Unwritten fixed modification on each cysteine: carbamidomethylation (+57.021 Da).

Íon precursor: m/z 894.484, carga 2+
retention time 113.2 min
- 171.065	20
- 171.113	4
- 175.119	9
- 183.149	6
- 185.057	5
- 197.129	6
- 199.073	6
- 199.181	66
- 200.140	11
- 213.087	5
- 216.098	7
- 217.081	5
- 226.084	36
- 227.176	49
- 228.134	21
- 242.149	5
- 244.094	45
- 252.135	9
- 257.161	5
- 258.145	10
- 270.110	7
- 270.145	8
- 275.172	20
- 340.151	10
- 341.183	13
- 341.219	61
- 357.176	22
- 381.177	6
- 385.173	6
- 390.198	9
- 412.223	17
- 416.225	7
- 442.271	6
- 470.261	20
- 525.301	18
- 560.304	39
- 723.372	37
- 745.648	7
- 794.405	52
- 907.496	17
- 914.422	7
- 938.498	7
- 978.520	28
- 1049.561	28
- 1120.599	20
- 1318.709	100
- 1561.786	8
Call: IINEPTAAAIAYGLDQK
Estimated confidence: confident, 99%
Mods: none
Chemical formula: C80H130N20O26
Intensity explained: 86%
Residues whose order the peaks leave open: P5-T6, G13-L14, Q16-K17
Peak labels: 171.113 -> internal-GL; 199.181 -> a2; 200.140 -> internal-IN-CO; 216.098 -> internal-NE-CO; 226.084 -> internal-NE-H2O; 227.176 -> b2; 228.134 -> internal-IN; 244.094 -> internal-NE; 252.135 -> internal-PTA-H2O; 257.161 -> y2-H2O; 258.145 -> y2-NH3; 270.145 -> internal-PTA; 275.172 -> y2; 341.183 -> internal-PTAA; 341.219 -> b3; 357.176 -> internal-INE; 390.198 -> y3; 412.223 -> internal-PTAAA; 470.261 -> b4; 525.301 -> internal-PTAAAI; 560.304 -> y5; 723.372 -> y6; 794.405 -> y7; 907.496 -> y8; 978.520 -> y9; 1049.561 -> y10; 1120.599 -> y11; 1318.709 -> y13; 1561.786 -> y15

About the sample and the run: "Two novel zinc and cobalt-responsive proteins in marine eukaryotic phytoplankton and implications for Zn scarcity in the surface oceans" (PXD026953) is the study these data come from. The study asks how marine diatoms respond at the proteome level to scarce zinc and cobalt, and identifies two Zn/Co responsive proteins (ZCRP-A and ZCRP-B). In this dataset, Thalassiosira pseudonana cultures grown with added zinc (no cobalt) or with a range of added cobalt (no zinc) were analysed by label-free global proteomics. Proteins were proteolysed with trypsin. The mass spectrometer was Q Exactive.